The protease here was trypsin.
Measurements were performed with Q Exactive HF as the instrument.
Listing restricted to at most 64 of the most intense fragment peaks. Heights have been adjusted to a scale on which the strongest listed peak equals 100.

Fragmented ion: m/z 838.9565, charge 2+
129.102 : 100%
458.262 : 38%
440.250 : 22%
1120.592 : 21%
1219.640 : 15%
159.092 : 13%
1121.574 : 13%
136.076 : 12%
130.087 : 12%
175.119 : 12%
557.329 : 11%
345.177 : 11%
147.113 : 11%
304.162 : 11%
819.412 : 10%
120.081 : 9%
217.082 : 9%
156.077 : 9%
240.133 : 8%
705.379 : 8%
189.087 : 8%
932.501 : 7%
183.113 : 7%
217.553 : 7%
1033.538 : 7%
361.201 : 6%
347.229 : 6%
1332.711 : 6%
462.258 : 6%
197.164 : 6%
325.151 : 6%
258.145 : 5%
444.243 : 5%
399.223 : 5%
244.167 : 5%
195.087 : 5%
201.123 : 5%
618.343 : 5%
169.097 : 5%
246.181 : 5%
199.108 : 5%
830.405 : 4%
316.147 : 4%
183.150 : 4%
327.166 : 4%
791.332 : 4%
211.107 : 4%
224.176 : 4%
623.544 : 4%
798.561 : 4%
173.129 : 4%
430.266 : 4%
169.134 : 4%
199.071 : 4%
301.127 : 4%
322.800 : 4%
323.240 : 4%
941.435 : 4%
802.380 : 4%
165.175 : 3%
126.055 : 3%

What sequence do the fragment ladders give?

At charge 2+, a precursor m/z of 838.9565 gives a neutral mass of 1675.898 Da.

We read the y series from the C-terminus, starting from water plus a proton (19.018):
y1 147.113: +128.095 = K
y2 246.181: +99.068 = V
y3 347.229: +101.048 = T
y4 462.258: +115.029 = D
y? 618.343: +156.085 = a gap that fits R, or G + V (order open)
y? 705.379: +87.036 = S
y? 819.412: +114.033 = N
y? 932.501: +113.089 = L/I
y? 1033.538: +101.037 = T
y? 1219.640: +186.102 = a gap that fits S + V (order open)
y? 1332.711: +113.071 = L/I
Taking the last y ion from MH+ leaves 344.19 = an unread stretch

Here is the b series, read from the N-terminus and starting from a proton (1.007):
b2 217.082: +216.075 = a gap that fits C + L/I, or D + T, or E + S (order open)
b3 345.177: +128.095 = K
b4 458.262: +113.085 = L/I
b5 557.329: +99.067 = V

Across the two ladders, b 557.329 to the complement of y 1033.538: 87.05 = S

These steps get as far as {216.075}KLVSTLNS{156.085}DTVK, leaving the gaps open. L stands for leucine or isoleucine, which have the same mass.

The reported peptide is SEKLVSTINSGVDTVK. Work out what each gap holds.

216.075: SE, 216.075 by calculation
156.085: GV, 156.090 by calculation
The whole peptide comes to 1675.899 Da, against 1675.898 measured.

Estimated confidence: very high
Fragment annotation: 129.102 -> y1-H2O, 130.087 -> y1-NH3, 147.113 -> y1, 173.129 -> int. TV-CO, 183.113 -> int. TV-H2O, 189.087 -> a2, 199.071 -> b2-H2O, 201.123 -> int. TV, 217.082 -> b2, 240.133 -> int. EK-H2O, 246.181 -> y2, 258.145 -> int. EK, 327.166 -> b3-H2O, 345.177 -> b3, 347.229 -> y3, 430.266 -> a4, 440.250 -> b4-H2O, 444.243 -> y4-H2O, 458.262 -> b4, 462.258 -> y4, 557.329 -> b5, 618.343 -> y6, 705.379 -> y7, 802.380 -> y8-NH3, 819.412 -> y8, 932.501 -> y9, 1033.538 -> y10, 1120.592 -> y11, 1219.640 -> y12, 1332.711 -> y13